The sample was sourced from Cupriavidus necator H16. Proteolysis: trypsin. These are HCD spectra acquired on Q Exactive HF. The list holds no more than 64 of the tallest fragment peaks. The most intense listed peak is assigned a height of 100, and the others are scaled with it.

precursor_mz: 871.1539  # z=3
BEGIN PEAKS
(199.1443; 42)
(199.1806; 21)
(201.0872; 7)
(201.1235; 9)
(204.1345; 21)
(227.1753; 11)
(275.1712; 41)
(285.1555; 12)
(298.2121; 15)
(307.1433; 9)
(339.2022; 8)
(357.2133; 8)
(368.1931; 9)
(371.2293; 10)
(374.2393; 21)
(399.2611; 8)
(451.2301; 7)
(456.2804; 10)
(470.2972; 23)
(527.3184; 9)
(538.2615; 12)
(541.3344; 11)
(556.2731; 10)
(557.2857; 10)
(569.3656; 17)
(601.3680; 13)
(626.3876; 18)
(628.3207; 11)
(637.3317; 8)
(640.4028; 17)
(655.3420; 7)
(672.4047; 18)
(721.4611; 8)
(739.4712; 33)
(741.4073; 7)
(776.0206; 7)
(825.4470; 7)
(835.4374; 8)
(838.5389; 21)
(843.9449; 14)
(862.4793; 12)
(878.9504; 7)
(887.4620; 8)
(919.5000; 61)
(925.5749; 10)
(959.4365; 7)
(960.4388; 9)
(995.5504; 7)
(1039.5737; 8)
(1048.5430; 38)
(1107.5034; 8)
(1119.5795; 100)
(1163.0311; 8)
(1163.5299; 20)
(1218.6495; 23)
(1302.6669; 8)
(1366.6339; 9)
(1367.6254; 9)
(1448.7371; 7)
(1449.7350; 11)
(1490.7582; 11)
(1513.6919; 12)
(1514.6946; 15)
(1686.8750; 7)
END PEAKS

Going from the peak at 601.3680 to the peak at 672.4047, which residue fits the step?
Taking the difference yields 71.0367, in agreement with alanine (A), residue mass 71.0371.

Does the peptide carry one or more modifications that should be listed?
Yes, the peptide bears oxidation to kynurenine on W20.

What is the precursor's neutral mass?
(m/z − 1.00728) × 3 = 2610.440 Da.

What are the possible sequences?
1. VVVTGLGLVSPVGNTVAEGW(+3.99)ANLVAGK 0.90

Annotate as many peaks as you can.
1119.5795 y11 | 919.5000 y9 | 199.1443 b2 | 275.1712 y3 | 1048.5430 y10 | 739.4712 b8 | 1218.6495 y12 | 470.2972 y5-NH3 | 838.5389 b9 | 204.1345 y2 | 374.2393 y4 | 672.4047 y7 | 626.3876 b7 | 569.3656 b6 | 298.2121 b3 | 843.9449 y17 2+ | 601.3680 y6 | 862.4793 y8 | 1490.7582 y15 | 371.2293 internal-VTGL | 456.2804 b5 | 925.5749 b10 | 201.1235 internal-VT | 368.1931 internal-PVGN | 835.4374 y17-NH3 2+ | 357.2133 y4-NH3 | 399.2611 b4 | 721.4611 b8-H2O | 887.4620 y18 2+ | 1302.6669 y13-NH3 | 878.9504 y18-NH3 2+ | 1686.8750 y17 | 201.0872 internal-AE

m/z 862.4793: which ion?
The ion y8 accounts for m/z 862.4793: the last 8 residues (WANLVAGK), charge 1+.